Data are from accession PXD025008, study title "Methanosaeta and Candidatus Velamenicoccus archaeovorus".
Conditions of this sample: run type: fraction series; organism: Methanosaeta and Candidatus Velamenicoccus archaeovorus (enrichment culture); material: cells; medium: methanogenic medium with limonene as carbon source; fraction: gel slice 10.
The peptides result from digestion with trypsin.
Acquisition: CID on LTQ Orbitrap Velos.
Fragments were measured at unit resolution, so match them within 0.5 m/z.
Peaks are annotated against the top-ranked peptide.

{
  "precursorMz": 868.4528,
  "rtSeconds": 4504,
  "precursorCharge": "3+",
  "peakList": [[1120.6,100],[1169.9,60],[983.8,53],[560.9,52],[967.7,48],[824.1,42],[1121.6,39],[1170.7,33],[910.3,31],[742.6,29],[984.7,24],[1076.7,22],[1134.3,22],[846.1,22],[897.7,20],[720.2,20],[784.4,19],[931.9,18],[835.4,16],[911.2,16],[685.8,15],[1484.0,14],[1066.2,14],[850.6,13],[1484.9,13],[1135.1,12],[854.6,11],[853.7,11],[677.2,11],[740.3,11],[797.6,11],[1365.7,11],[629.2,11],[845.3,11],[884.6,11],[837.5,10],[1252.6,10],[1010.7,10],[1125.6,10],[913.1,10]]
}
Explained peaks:
| m/z | ion |
|---|---|
| 720.2 | y6 |
| 835.4 | y7 +N(deam) |
| 1120.6 | y10 +PGM |
| 560.9 | y10^2 |
| 1365.7 | y12 +NM |
| 740.3 | y13^2 +I |
| 797.6 | y14^2 +D |
| 910.3 | y16^2 +LL |
| 784.4 | b7 |
| 897.7 | b8 +L |
| 1010.7 | b9 +L |
| 1125.6 | b10 +D |
| 677.2 | b12^2 +IN |
| 1484.0 | b13 +M |
| 742.6 | b13^2 |
| 1121.6 | y10+i |
| 1484.9 | b13+i |
Best candidate: TNKVDLILLDINMPGMN(deam)GFEVIR [strong, 90%]
Mods: deamidation on N17 | Elemental formula: C115H191N29O35S2 | Precursor mass error: -5.1 ppm | Matched intensity: 46% | Cleavages seen: 9 of 22 | Observed mass: 2602.337 Da